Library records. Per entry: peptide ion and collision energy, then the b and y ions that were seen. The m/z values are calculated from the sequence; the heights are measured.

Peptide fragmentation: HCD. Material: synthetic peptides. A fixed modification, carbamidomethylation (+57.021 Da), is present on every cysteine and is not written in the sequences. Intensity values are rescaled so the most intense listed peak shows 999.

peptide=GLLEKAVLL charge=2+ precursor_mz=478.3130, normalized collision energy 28
132.10 709 y1
171.11 340 b2
245.19 400 y2
284.20 170 b3
356.22 30 b7^2+
393.26 170 y7^2+
413.24 80 b4
541.33 500 b5
543.39 200 y5
612.37 300 b6
672.43 430 y6
711.44 999 b7
785.51 539 y7
824.52 579 b8

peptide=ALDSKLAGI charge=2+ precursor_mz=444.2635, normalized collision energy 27
132.10 60 y1
185.13 420 b2
189.12 100 y2
260.16 20 y3
300.16 60 b3
373.24 30 y4
387.19 10 b4
408.74 60 y8^2+
501.34 60 y5
515.28 250 b5
588.37 240 y6
628.37 40 b6
699.40 40 b7
703.40 999 y7
756.43 40 b8
816.48 40 y8

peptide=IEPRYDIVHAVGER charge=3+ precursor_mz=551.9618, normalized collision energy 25
175.12 141 y1
243.13 211 b2
334.68 999 y6^2+
361.18 70 y3
384.21 155 y7^2+
440.75 352 y8^2+
444.23 56 b7^2+
460.25 450 y4
531.29 999 y5
562.30 675 b9^2+
597.82 422 b10^2+
647.35 99 b11^2+
668.35 605 y6
706.38 732 y12^2+
740.38 56 b13^2+
767.42 42 y7
770.90 56 y13^2+
774.38 324 b6
887.46 338 b7
986.53 717 b8

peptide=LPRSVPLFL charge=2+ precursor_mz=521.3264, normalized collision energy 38
132.10 210 y1
211.14 180 b2
279.17 440 y2
325.70 220 b6^2+
367.25 60 b3
382.24 20 b7^2+
454.28 100 b4
489.31 20 y4
553.35 529 b5
650.40 170 b6
763.48 999 b7
910.55 120 b8
928.56 30 y8

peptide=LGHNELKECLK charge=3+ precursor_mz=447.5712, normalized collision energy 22
147.11 50 y1
171.11 70 b2
308.17 50 b3
332.67 10 b6^2+
339.19 40 y5^2+
395.73 470 y6^2+
396.72 60 b7^2+
420.23 30 y3
422.21 20 b4
461.24 20 b8^2+
517.27 160 y8^2+
541.26 40 b9^2+
549.27 130 y4
551.26 230 b5
585.80 400 y9^2+
597.80 70 b10^2+
614.31 999 y10^2+
664.34 60 b6
677.37 70 y5
1033.53 20 y8

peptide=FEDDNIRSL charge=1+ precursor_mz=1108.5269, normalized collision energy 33
375.24 100 y3
488.32 80 y4
507.17 80 b4
602.36 999 y5
621.22 160 b5
717.39 809 y6
734.30 150 b6
832.42 310 y7
890.40 290 b7
977.43 110 b8

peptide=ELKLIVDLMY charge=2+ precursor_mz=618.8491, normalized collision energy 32
182.08 999 y1
313.12 440 y2
371.23 30 b3
406.25 40 b7^2+
484.31 100 b4
597.40 100 b5
696.47 80 b6
811.49 529 b7
924.58 430 b8
1055.62 80 b9

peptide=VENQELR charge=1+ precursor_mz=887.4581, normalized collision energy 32
175.12 949 y1
229.12 230 b2
288.20 879 y2
343.16 180 b3
471.22 170 b4
600.26 400 b5
659.35 999 y5

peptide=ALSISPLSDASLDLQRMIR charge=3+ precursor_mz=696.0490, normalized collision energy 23
185.13 220 b2
272.16 130 b3
385.24 40 b4
472.28 80 b5
601.84 20 y10^2+
659.35 10 y11^2+
702.87 20 y12^2+
759.41 20 y13^2+
807.94 739 y14^2+
851.45 979 y15^2+
907.99 220 y16^2+
951.51 999 y17^2+

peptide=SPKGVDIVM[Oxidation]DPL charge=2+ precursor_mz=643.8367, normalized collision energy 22
132.10 20 y1
185.09 10 b2
229.15 999 y2
313.19 30 b3
344.18 390 y3
398.73 10 b8^2+
469.28 100 b5
472.25 40 b9^2+
491.22 210 y4
529.76 230 b10^2+
578.29 130 b11^2+
584.30 50 b6
590.29 140 y5
600.32 30 y11^2+
697.39 240 b7
703.37 50 y6
796.46 320 b8
818.40 40 y7
943.49 390 b9
974.49 20 y9
1058.52 959 b10

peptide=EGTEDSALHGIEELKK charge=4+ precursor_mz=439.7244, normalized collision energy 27
147.11 224 y1
187.07 102 b2
194.65 306 y3^2+
259.17 61 y4^2+
275.21 143 y2
288.12 20 b3
318.52 285 y8^3+
323.69 61 y5^2+
356.21 102 y9^3+
379.89 163 y10^3+
380.23 102 y6^2+
388.29 204 y3
408.74 326 y7^2+
408.90 897 y11^3+
447.25 795 y12^3+
477.27 999 y8^2+
490.26 20 y13^3+
517.33 204 y4
523.94 82 y14^3+
533.82 795 y9^2+
569.33 999 y10^2+
612.85 714 y11^2+
646.38 306 y5
670.36 591 y12^2+
734.89 285 y13^2+
805.39 61 b15^2+
816.48 326 y7
953.54 61 y8

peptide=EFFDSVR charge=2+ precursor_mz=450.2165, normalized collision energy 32
175.12 260 y1
274.19 80 y2
277.12 40 b2
312.16 50 y5^2+
361.22 789 y3
476.25 999 y4
623.31 889 y5
770.38 50 y6